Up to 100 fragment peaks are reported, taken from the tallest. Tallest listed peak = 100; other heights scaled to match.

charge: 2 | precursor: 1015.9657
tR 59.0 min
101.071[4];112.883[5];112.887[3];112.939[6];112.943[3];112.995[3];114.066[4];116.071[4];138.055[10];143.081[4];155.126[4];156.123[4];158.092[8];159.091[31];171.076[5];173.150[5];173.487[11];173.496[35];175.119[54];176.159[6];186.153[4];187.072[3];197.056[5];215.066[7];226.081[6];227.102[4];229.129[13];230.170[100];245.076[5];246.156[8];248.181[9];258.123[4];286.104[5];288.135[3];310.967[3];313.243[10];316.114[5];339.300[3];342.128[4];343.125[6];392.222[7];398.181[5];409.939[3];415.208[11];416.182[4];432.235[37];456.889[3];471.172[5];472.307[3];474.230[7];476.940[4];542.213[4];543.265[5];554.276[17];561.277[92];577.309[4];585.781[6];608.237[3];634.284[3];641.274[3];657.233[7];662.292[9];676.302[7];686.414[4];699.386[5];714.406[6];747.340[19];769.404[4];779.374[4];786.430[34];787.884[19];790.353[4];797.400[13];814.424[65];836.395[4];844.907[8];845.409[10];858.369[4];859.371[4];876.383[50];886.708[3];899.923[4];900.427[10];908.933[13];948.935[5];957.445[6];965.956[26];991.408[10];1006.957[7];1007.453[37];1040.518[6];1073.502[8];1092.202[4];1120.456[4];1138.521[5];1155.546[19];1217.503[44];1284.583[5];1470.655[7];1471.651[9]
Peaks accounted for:
175.119 → y(1) +R
246.156 → y(2) +A
432.235 → y(3) +W
561.277 → y(4) +E
676.302 → y(5) +D
747.340 → y(6) +A
876.383 → y(7) +E
991.408 → y(8) +D
1120.456 → y(9) +E
1217.503 → y(10) +P
814.424 → b(4)
1040.518 → b(6) +PE
1155.546 → b(7) +D
1284.583 → b(8) +E
1470.655 → b(10) +AD
158.092 → y(1)-NH3
229.129 → y(2)-NH3
415.208 → y(3)-NH3
543.265 → y(4)-H2O
858.369 → y(7)-H2O
797.400 → b(4)-NH3
1138.521 → b(7)-NH3
634.284 → b(8)-NH3++
786.430 → a(4)
1006.957 → precursor-H2O++
1007.453 → precursor-NH3++
187.072 → int(AD)
227.102 → int(PE)
245.076 → int(ED)
258.123 → int(WA)
316.114 → int(DEA)
342.128 → int(PED)
471.172 → int(PEDE)
657.233 → int(PEDEAD)
101.071 → immonium Q
159.091 → immonium W
230.170 → whole tag
859.371 → y(7)-H2O iso1
1471.651 → b(10) iso1
Best candidate: [+229.1629]-NQNK[+100.0160]PEDEADEWAR [90%]
PTMs: a TMT 6/10/11-plex tag on the N-terminus and succinylation on K4
Chemical formula: C82[13C]4H128N23[15N]O33
Mass error: -0.6 ppm
Precursor neutral mass: 2029.917 Da
Stretches of unproven order: N1-K4

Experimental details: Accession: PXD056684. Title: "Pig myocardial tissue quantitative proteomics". Sample organism: Sus scrofa domesticus. Sample details: strain: Large White; material: myocardial tissue. The proteins underwent trypsin digestion. Spectra were acquired by HCD fragmentation; the instrument was Orbitrap Fusion.